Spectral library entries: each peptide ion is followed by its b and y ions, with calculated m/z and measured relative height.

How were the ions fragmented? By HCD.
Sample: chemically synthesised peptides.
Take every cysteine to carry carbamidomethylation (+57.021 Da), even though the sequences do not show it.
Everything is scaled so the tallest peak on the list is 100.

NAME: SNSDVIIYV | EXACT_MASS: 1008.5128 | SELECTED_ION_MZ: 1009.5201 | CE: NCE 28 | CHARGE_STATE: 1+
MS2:
616.294 (100) b6+;
503.210 (99) b5+;
404.141 (51) b4+;
729.378 (32) b7+;
281.150 (23) y2+;
202.082 (15) b2+;
892.441 (11) b8+;
289.114 (9) b3+;
394.234 (3) y3+;
507.318 (3) y4+
//

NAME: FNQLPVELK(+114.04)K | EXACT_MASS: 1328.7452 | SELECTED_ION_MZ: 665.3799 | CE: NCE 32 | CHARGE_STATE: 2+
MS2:
827.499 (100) y6+;
390.177 (39) b3+;
262.119 (18) b2+;
940.583 (15) y7+;
389.251 (14) y2+;
502.335 (10) y3+;
631.377 (8) y4+;
414.253 (6) y6++;
503.261 (6) b4+;
730.446 (4) y5+;
1068.641 (3) y8+;
147.113 (2) y1+
//

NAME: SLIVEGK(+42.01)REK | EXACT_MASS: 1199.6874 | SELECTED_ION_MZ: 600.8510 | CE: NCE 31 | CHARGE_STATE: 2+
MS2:
887.495 (100) y7+;
788.426 (75) y6+;
201.123 (59) b2+;
500.793 (56) y8++;
659.383 (50) y5+;
314.207 (41) b3+;
1000.579 (35) y8+;
444.251 (32) y7++;
394.717 (9) y6++;
557.335 (9) y9++;
147.113 (6) y1+;
602.362 (5) y4+;
432.257 (4) y3+;
1054.589 (4) b9+;
925.547 (3) b8+;
276.155 (1) y2+;
542.318 (1) b5+
//

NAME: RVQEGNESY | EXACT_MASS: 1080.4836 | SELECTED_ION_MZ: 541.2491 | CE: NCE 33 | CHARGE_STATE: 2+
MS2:
813.385 (100) b7+;
182.081 (77) y1+;
684.342 (55) b6+;
269.113 (49) y2+;
900.417 (46) b8+;
384.235 (28) b3+;
513.278 (24) b4+;
570.299 (19) b5+;
407.196 (17) b7++;
256.177 (9) b2+;
342.675 (3) b6++;
257.143 (2) b4++;
285.653 (2) b5++;
450.712 (2) b8++
//

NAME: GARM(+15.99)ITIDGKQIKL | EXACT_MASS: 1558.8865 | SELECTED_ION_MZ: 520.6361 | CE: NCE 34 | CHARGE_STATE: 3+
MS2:
646.334 (100) b6+;
323.671 (91) b6++;
801.483 (70) y7+;
260.197 (64) y2+;
343.732 (53) y6++;
545.286 (53) b5+;
132.102 (45) y1+;
594.314 (42) b11++;
432.202 (34) b4+;
686.456 (33) y6+;
874.445 (28) b8+;
187.144 (25) y3++;
914.567 (21) y8+;
401.245 (20) y7++;
501.340 (20) y4+;
285.167 (17) b3+;
650.856 (17) b12++;
759.418 (17) b7+;
216.605 (14) b4++;
373.281 (12) y3+;
129.066 (11) b2+;
1059.562 (11) b10+;
931.467 (9) b9+;
457.787 (7) y8++;
273.147 (6) b5++;
629.434 (6) y5+;
315.221 (5) y5++;
714.903 (5) b13++;
1015.615 (5) y9+;
530.284 (4) b10++;
380.213 (3) b7++;
716.421 (3) y12++;
437.726 (2) b8++;
508.311 (1) y9++;
1187.620 (1) b11+
//

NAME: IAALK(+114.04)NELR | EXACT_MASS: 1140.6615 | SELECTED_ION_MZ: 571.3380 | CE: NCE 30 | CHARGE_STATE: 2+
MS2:
957.548 (100) y7+;
773.426 (82) y5+;
479.277 (67) y7++;
185.128 (65) b2+;
531.289 (54) y4+;
886.510 (49) y6+;
514.796 (48) y8++;
256.166 (47) b3+;
1028.585 (40) y8+;
443.759 (38) y6++;
288.203 (20) y2+;
175.119 (17) y1+;
387.217 (16) y5++;
417.246 (10) y3+;
611.388 (7) b5+;
369.250 (4) b4+;
854.473 (4) b7+;
967.557 (2) b8+
//

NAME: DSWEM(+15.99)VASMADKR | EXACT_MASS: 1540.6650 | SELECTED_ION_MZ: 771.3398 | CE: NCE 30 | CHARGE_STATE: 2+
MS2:
778.388 (100) y7+;
303.214 (67) y2+;
707.350 (54) y6+;
877.456 (46) y8+;
1024.491 (46) y9+;
175.119 (38) y1+;
518.188 (29) b4+;
1153.534 (25) y10+;
670.310 (21) y11++;
620.318 (17) y5+;
665.224 (17) b5+;
713.826 (12) y12++;
389.146 (8) b3+;
418.241 (8) y3+;
489.278 (8) y4+;
512.749 (8) y9++;
577.271 (8) y10++
//

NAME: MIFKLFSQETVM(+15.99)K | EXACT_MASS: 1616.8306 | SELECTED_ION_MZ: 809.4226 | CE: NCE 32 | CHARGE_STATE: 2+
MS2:
245.132 (100) b2+;
985.466 (91) y8+;
633.379 (70) b5+;
294.148 (69) y2+;
1098.550 (66) y9+;
838.398 (49) y7+;
780.448 (36) b6+;
613.826 (32) y10++;
147.113 (31) y1+;
687.360 (31) y11++;
494.264 (29) y4+;
392.200 (27) b3+;
1373.713 (24) y11+;
1226.645 (23) y10+;
393.217 (21) y3+;
520.295 (21) b4+;
743.902 (8) y12++;
562.794 (6) b9++;
623.307 (6) y5+
//

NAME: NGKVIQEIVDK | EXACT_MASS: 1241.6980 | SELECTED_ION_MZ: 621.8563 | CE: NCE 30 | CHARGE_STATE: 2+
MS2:
943.546 (100) y8+;
844.477 (87) y7+;
399.235 (44) b4+;
300.167 (40) b3+;
731.393 (37) y6+;
262.140 (32) y2+;
361.208 (29) y3+;
564.835 (22) y10++;
603.335 (21) y5+;
474.292 (15) y4+;
147.113 (14) y1+;
512.319 (14) b5+;
882.504 (9) b8+;
769.420 (6) b7+;
981.573 (5) b9+;
640.378 (4) b6+;
1096.600 (2) b10+;
1128.662 (1) y10+
//